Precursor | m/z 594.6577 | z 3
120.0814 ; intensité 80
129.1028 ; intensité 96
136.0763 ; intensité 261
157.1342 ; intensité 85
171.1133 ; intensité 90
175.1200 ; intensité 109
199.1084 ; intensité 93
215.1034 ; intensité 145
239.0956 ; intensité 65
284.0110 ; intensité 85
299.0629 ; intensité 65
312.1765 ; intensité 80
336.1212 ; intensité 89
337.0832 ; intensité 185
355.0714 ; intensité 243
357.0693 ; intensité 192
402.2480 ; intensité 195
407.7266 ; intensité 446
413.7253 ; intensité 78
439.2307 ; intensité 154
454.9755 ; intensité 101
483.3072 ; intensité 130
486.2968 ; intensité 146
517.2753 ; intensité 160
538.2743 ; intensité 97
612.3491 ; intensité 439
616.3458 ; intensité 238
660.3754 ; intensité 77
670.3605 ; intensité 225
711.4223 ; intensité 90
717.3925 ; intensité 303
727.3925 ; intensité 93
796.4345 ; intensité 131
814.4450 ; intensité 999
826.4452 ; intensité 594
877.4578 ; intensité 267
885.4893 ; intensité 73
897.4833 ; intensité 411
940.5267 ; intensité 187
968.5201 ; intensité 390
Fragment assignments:
814.45  y7
826.45  b7
407.73  y7^2
612.35  b5
897.48  b8
968.52  b9
717.39  y6
616.35  y5
402.25  y3
940.53  a9
517.28  y4
215.10  internal VD
796.43  y7-H2O
483.31  b4
175.12  y1
199.11  internal PT
711.42  b6
171.11  internal PT-CO
413.73  b7^2
885.49  y8
Top candidate: RLNVEVDAAPTVDLNR - near certain, 99%
Modifications: none; Formula: C75H128N24O26; Calculated mass: 1780.9432 Da; Explained intensity: 66%; Bond coverage: 11 of 15

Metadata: Biological source: Homo sapiens. Fragmentation by HCD.